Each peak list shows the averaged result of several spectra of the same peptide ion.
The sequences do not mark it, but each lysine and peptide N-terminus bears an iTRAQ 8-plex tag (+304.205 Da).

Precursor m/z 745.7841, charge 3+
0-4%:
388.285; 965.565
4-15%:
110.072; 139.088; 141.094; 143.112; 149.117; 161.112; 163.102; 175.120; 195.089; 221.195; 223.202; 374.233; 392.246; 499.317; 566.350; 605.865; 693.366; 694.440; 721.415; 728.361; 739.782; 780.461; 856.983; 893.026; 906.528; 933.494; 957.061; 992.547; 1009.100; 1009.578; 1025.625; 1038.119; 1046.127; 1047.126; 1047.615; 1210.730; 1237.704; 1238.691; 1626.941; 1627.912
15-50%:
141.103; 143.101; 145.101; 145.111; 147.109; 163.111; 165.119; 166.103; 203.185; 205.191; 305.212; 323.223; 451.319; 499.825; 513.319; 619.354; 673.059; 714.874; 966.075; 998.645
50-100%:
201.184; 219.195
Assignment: SGSGKPN[Deamidated]KDK
Chance of being right: 99%
Not ruled out: none in contention
Modifications: deamidation on N7
Theoretical neutral mass: 2234.3305 Da
Backbone bonds with an ion: 5 of 9
Protein match: Large ribosomal subunit protein uL11 (rplK, P0A7J7)
Residues the ladder does not order: G2-K5, P6-N7
Labelled peaks:
y1 451.319
y2 566.350
y3 998.645
y3^2 499.825
y5 1210.730
y5^2 605.865
b1 392.246
b5 1025.625
b5^2 513.319
b7 1237.704
b7^2 619.354
b9^2 893.026
parent-H2O^3 739.782
intact tag 305.212
b7 isotope 1238.691

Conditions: The sample was obtained from Escherichia coli. Fragmentation technique: HCD.